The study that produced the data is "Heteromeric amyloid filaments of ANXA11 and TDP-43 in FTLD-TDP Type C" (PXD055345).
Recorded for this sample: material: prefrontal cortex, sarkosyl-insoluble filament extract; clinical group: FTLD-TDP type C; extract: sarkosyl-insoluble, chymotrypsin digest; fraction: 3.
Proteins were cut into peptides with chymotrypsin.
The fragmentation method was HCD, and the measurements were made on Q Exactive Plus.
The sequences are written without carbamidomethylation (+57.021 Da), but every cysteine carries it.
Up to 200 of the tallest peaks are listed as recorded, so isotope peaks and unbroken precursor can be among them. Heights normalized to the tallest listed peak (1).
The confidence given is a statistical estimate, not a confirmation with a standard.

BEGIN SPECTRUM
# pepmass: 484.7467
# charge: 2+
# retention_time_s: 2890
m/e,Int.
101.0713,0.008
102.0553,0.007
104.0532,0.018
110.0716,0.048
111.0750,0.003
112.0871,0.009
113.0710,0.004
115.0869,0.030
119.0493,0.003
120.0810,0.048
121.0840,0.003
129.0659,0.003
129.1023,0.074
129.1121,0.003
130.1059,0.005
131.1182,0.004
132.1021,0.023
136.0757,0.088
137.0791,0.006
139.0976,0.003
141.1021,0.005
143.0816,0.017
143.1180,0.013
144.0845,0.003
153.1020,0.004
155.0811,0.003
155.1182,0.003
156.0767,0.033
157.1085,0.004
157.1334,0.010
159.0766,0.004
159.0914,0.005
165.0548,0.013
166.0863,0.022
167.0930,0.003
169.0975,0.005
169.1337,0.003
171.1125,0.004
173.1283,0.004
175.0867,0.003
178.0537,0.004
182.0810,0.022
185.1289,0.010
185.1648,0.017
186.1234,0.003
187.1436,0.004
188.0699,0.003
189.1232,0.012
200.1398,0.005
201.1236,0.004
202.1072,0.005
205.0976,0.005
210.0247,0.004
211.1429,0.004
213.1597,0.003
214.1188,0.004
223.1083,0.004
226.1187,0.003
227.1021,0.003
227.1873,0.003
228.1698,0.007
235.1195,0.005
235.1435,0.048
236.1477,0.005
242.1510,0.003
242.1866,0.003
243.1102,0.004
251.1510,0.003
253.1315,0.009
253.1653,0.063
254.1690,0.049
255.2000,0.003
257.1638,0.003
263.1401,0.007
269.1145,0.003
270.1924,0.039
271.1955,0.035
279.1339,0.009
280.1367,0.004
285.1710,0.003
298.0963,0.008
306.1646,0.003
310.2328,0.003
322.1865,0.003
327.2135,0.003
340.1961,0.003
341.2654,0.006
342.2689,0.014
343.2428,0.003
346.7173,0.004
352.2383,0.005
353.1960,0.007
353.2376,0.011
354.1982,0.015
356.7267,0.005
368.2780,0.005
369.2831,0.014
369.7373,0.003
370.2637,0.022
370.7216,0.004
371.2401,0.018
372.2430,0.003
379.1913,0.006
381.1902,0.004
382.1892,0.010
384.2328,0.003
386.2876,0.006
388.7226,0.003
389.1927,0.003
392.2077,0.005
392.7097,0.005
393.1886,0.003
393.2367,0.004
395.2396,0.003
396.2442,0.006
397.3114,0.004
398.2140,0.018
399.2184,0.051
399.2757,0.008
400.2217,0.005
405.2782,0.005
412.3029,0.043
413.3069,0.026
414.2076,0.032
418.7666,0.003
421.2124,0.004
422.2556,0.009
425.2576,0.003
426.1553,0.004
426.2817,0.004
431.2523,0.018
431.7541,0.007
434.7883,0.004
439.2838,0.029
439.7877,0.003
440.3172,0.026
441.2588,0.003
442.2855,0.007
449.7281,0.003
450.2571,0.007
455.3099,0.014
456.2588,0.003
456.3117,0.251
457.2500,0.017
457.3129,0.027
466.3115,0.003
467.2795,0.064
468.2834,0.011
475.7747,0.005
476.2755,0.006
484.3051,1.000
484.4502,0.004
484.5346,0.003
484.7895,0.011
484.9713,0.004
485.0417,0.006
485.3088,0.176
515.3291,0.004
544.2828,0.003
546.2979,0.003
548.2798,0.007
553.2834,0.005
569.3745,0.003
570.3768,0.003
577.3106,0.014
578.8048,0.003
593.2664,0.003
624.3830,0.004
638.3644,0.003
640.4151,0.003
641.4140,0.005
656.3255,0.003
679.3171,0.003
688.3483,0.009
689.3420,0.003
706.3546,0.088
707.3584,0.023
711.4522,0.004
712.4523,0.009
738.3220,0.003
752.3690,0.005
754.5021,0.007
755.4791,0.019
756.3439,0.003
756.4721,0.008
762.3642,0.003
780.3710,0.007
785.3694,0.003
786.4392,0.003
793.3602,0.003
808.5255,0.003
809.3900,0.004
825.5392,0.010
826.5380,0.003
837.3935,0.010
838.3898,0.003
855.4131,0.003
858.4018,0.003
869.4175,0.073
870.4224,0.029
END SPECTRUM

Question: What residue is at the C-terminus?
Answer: Leucine or isoleucine, L/I.

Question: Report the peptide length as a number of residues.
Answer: Number of residues: 8.

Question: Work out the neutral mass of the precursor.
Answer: The neutral mass is 967.479 Da, from (m/z − 1.00728) × 2.

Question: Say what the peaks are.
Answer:
132.1021: y_1
189.1232: y_2
421.2124: y_4
577.3106: y_5
706.3546: y_6
869.4175: y_7
263.1401: b_2
548.2798: b_4
679.3171: b_5
780.3710: b_6
837.3935: b_7
171.1125: y_2-H2O
688.3483: y_6-H2O
762.3642: b_6-H2O
235.1435: a_2
102.0553: imm E
104.0532: imm M
112.0871: imm R-NH3
129.1121: imm R
136.0757: imm Y
137.0791: imm Y 13C
236.1477: a_2 13C
707.3584: y_6 13C
838.3898: b_7 13C
870.4224: y_7 13C

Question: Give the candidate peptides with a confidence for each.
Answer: VYERMTGL, probability 0.99